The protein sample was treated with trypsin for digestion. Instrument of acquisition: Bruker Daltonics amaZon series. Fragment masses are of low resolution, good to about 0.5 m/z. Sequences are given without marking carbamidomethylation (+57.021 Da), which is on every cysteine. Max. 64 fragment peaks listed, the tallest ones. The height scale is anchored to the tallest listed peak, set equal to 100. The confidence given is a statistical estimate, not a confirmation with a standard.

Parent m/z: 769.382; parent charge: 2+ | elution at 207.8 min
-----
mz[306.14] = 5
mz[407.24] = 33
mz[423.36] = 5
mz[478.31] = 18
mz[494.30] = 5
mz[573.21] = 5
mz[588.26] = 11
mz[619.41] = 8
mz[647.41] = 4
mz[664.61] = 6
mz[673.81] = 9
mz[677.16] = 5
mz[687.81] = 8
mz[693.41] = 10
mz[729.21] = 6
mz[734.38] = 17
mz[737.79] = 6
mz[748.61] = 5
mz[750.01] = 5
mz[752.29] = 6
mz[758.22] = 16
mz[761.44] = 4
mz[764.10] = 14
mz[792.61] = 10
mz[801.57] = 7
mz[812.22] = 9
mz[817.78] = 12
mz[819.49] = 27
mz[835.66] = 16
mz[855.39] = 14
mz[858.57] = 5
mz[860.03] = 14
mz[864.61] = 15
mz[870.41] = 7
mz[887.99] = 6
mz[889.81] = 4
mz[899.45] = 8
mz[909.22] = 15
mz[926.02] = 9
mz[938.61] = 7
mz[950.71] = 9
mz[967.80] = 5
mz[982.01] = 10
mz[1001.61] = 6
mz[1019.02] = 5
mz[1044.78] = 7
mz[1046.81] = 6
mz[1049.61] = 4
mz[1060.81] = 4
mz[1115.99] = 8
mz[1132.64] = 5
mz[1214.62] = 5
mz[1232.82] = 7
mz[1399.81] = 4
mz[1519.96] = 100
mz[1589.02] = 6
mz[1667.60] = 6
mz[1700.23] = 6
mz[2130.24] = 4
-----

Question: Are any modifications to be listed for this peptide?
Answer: Yes. On the peptide: oxidation on M1.

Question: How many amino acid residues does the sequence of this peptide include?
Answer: It has 13 residues.

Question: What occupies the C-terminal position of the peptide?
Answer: R, arginine.

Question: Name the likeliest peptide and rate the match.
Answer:
1) M[+15.9949]LEVVMDLLATMR (prob. 0.98)

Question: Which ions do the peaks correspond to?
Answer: {"306.14": "y2+", "407.24": "y3+", "478.31": "y4+", "588.26": "b5+", "801.57": "y7-H2O+", "819.49": "y7+", "950.71": "y8+", "1049.61": "y9+", "1214.62": "b11-H2O+", "1232.82": "b11+"}

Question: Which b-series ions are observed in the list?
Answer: b5 and b11.

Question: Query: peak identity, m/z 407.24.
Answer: Peak m/z 407.24 -> y3+: the last 3 residues (TMR), charge 1+.

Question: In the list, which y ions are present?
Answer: y2, y3, y4, y7, y8 and y9.

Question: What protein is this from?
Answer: AprA (aprA, A6YCU1), residues 558 to 570.